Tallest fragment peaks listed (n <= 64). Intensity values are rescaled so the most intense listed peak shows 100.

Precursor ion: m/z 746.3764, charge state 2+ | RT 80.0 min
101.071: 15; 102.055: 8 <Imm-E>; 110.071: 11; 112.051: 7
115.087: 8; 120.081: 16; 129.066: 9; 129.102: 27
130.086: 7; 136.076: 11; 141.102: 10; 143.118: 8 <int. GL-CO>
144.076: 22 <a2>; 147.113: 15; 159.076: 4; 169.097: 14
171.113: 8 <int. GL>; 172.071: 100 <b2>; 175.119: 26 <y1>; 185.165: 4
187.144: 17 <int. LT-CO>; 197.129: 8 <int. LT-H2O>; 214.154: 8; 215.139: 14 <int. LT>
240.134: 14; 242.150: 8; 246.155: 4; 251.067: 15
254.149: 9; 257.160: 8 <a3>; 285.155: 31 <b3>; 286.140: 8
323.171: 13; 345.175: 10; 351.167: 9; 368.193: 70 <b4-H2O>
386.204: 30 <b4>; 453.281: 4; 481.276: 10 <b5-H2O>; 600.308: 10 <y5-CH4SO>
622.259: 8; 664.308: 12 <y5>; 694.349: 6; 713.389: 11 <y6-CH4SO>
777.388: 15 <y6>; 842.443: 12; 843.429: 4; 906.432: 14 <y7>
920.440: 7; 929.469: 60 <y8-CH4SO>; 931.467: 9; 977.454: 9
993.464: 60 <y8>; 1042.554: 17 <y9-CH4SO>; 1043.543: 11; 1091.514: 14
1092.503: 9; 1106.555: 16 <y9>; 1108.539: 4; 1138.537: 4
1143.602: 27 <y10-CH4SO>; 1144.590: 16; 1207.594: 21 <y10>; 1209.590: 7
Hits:
1. [+57.0215]-GGLTISELNEM[+15.9949]VR (0.75)

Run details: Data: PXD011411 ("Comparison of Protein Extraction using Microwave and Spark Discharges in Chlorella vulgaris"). The biological source of the sample is Chlorella vulgaris. Conditions of this sample: material: whole cells; treatment: spark discharge; extract: pellet; time: directly processed. Protein cleavage by trypsin. How were the spectra acquired? On Q Exactive, using HCD.